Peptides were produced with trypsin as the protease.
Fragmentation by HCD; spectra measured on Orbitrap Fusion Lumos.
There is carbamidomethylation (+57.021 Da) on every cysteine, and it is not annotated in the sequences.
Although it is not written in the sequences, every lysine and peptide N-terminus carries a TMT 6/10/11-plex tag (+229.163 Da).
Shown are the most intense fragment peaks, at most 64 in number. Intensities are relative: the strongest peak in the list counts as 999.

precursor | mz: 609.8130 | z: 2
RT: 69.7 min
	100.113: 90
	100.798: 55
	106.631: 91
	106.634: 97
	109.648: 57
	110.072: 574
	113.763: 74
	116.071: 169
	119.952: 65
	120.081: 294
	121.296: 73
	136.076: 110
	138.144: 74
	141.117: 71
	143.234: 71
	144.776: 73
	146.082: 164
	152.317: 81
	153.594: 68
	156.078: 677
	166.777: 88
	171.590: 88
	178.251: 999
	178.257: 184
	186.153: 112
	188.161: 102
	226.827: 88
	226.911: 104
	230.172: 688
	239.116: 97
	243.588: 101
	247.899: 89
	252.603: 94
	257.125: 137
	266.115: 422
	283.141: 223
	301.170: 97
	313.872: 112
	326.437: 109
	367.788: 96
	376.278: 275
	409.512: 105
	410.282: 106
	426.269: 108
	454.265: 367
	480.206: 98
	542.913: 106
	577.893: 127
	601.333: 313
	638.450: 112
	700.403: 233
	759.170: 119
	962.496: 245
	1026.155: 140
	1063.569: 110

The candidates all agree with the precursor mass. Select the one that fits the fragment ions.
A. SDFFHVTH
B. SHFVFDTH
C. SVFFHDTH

The answer is B. The counts of b and y ions that match are 3 for A, 6 for B and 3 for C.

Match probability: 98%
Fragment annotation: 110.072: immonium H; 120.081: immonium F; 156.078: y1; 230.172: cleaved tag; 239.116: y2-H2O; 257.125: y2; 426.269: a2; 454.265: b2; 601.333: b3; 700.403: b4; 962.496: b6